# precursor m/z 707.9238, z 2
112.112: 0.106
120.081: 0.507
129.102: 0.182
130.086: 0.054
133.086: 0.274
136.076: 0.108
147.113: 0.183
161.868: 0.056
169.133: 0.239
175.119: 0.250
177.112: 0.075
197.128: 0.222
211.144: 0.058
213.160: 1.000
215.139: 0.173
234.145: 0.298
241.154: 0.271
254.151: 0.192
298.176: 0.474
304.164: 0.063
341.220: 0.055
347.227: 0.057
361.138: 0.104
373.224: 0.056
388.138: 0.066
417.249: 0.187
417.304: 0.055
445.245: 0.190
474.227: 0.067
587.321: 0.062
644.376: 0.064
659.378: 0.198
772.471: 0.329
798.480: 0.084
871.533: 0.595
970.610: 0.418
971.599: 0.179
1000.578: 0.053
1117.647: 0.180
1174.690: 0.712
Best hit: [Delta:H(2)C(2)]-TLGFVVINEIKR - medium
Observed mass: 1413.833 Da
Peak identities: 120.081 (imm(F)); 175.119 (y1); 213.160 (a2); 241.154 (b2); 298.176 (b3); 304.164 (int. GFV); 417.249 (a4); 445.245 (b4); 659.378 (y5); 772.471 (y6); 871.533 (y7); 970.610 (y8); 1174.690 (y10)

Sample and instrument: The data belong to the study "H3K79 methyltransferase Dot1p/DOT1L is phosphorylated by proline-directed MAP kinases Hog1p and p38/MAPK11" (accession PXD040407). Sample from Saccharomyces cerevisiae. Conditions of this sample: material: purified Dot1p protein (gel band). Digestion was done with trypsin. Analysis was carried out on Q Exactive HF.